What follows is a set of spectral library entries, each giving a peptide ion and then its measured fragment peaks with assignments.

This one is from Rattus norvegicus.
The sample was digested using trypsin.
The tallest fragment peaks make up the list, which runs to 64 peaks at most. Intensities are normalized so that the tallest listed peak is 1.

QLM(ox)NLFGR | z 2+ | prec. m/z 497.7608
70.066|0.20;
72.081|0.29;
84.045|0.18 immonium Q-NH3;
84.081|0.14;
86.097|0.58 immonium L/I;
101.071|0.14 a(1);
110.071|0.10;
120.081|0.55 immonium F;
129.066|0.05;
129.102|0.12;
136.075|0.11;
158.092|0.13 y(1)-NH3;
175.119|0.28 y(1);
196.144|0.50;
197.128|0.29;
214.155|0.25 a(2);
215.113|0.06 y(2)-NH3;
224.140|0.20 b(2)-H2O;
225.123|0.06 b(2)-NH3;
232.140|0.40 y(2);
262.085|0.10 int M(ox)N;
325.186|0.11 b(3)-CH4SO;
336.677|0.11;
372.159|0.27 b(3)-NH3;
379.209|0.59 y(3);
397.987|0.08;
398.013|0.06;
441.181|0.13;
446.274|0.19;
456.756|0.48;
486.201|0.12 b(4)-NH3;
488.755|0.30 parent-H2O^2;
492.294|0.34 y(4);
572.286|0.09;
589.310|0.14 y(5)-NH3;
606.335|0.63 y(5);
672.347|0.11;
689.372|1.00 y(6)-CH4SO;
753.372|0.23 y(6);
802.460|0.12 y(7)-CH4SO
Chance of being right: 99%